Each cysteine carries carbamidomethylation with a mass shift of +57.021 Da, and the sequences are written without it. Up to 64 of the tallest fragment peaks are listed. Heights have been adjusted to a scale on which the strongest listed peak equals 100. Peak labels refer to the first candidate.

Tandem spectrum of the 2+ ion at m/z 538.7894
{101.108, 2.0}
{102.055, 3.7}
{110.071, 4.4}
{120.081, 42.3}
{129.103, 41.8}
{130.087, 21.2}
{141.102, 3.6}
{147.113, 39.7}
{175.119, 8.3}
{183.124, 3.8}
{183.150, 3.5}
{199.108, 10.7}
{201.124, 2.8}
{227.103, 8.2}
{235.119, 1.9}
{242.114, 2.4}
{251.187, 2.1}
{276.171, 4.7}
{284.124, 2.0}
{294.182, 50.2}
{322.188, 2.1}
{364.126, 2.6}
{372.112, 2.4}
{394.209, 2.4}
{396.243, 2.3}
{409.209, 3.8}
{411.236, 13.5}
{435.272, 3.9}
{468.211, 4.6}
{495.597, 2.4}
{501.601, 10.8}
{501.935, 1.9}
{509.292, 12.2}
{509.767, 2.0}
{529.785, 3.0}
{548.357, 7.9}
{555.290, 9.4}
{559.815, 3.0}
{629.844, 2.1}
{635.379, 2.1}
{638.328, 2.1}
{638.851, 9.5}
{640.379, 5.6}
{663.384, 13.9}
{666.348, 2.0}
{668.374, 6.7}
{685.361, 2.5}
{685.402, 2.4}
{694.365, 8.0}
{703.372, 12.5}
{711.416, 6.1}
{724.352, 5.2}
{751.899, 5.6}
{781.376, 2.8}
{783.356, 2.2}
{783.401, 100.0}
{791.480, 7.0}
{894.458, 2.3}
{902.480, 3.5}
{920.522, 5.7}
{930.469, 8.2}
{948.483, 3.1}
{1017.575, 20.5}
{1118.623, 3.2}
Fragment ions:
147.11 y1
294.18 y2
409.21 y3
666.35 y6
781.38 y7
894.46 y8
183.12 b1
411.24 b3
555.29 b5
668.37 b6
783.40 b7
930.47 b8
129.10 y1-H2O
130.09 y1-NH3
276.17 y2-H2O
394.21 b3-NH3
640.38 a6
902.48 a8
529.79 precursor-H2O++
201.12 internal-SL
101.11 K immonium
120.08 F immonium
Match: (+26.02)-RIDGSLDFK
Match probability: 85%
Could also be: something unlisted, 15%
PTMs: an acetaldehyde adduct on the N-terminus; Share of listed intensity explained: 63%; Bonds covered: 7 of 8; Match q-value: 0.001; From protein: Fibrinogen gamma chain (Fgg, Q8VCM7); Precursor neutral mass: 1075.564 Da

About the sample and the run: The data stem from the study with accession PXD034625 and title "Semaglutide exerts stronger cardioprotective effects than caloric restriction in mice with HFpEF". The sample was taken from Mus musculus. The sample: material: blood plasma. Protease for the digest: trypsin. Fragmentation was carried out by HCD.